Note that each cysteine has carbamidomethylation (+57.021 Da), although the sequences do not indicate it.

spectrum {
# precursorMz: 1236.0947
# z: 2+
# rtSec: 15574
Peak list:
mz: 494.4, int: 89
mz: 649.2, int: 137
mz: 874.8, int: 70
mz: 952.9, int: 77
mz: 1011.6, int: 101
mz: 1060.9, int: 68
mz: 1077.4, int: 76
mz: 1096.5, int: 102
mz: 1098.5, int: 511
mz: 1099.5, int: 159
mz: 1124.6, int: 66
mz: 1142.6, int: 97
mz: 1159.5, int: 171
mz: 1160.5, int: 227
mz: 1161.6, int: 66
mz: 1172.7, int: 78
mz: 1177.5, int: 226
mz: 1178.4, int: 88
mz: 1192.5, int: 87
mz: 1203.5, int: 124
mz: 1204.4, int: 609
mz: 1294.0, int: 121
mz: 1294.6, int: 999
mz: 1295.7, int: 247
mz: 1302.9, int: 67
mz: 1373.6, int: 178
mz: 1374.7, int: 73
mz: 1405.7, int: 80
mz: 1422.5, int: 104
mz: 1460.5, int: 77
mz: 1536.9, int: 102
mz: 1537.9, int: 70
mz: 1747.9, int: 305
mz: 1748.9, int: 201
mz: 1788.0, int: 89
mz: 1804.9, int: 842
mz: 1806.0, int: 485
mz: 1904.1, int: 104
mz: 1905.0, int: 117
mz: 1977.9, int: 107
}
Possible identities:
  M[Oxidation]GFTDVGPNNQPVSFQEIFEAK	90%
PTMs: oxidation on M1
Formula: C110H163N27O36S
Error: +11.1 ppm
Bonds covered: 9 of 21
Species: Homo sapiens
Precursor neutral mass: 2470.175 Da
Order not fixed by the main ion series: M1-F3, T4-D5, P8-N9, N10-Q11, P12-V13, F15-I18, F19-K22
Peaks accounted for: 494.4 -> y4, 1011.6 -> y8, 1098.5 -> y9, 1294.6 -> y11, 1536.9 -> y13, 1747.9 -> y15, 874.8 -> y15 2+, 1804.9 -> y16, 1904.1 -> y17, 952.9 -> y17 2+, 1060.9 -> y19 2+, 1177.5 -> b11, 1373.6 -> b13, 1460.5 -> b14, 1977.9 -> b18, 1405.7 -> y12-NH3, 649.2 -> b6-H2O, 1159.5 -> b11-H2O, 1160.5 -> b11-NH3, 1099.5 -> y9 isotope, 1161.6 -> b11-NH3 isotope, 1178.4 -> b11 isotope, 1295.7 -> y11 isotope, 1374.7 -> b13 isotope, 1537.9 -> y13 isotope, 1748.9 -> y15 isotope, 1806.0 -> y16 isotope, 1905.0 -> y17 isotope

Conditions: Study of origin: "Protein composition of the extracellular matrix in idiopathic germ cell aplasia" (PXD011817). The origin of the sample is Homo sapiens. Experimental condition: material: testis decellularized extracellular matrix; clinical group: idiopathic non-obstructive azoospermia; extract: urea/thiourea/CHAPS/Zwittergent solubilized ECM proteins, tryptic FASP digest. Digestion enzyme: trypsin. Analysis was carried out on LTQ Orbitrap. Fragment tolerance: 0.5 m/z.